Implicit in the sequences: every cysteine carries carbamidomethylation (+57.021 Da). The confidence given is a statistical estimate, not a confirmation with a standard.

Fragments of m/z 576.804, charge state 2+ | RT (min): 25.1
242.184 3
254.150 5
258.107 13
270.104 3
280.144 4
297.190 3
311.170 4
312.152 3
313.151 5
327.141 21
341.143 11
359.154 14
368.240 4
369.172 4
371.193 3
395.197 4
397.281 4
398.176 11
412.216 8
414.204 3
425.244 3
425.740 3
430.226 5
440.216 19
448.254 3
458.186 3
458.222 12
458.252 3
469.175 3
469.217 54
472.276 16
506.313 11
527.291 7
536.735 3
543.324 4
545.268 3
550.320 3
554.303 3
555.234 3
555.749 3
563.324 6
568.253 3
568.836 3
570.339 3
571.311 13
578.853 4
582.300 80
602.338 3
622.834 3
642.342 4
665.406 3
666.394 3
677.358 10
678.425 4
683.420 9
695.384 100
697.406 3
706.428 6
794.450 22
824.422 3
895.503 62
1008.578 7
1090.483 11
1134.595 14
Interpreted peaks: y3 at 327.141, y4 at 398.176, y5 at 469.217, y6 at 582.300, y7 at 695.384, y8 at 794.450, y9 at 895.503, y9++ at 448.254, b3 at 258.107, b4 at 359.154, b5 at 458.222, b6 at 571.311, b4-H2O at 341.143, b5-H2O at 440.216, b7-H2O at 666.394, internal-VLIA at 397.281
Peptide call: AGETVLIAAHGN (confident)
Elemental formula: C49H81N15O17
Theoretical neutral mass: 1151.5935 Da
Bonds covered: 7 of 11
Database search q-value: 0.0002
Residues the ladder does not order: A1-E3, H10-N12

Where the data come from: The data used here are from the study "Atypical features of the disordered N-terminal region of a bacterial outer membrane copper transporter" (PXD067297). The sample comes from Caulobacter vibrioides NA1000. Sample conditions: strain: NA1000; medium: PYE. Enzymatic digestion was performed using trypsin. Instrument = timsTOF Pro.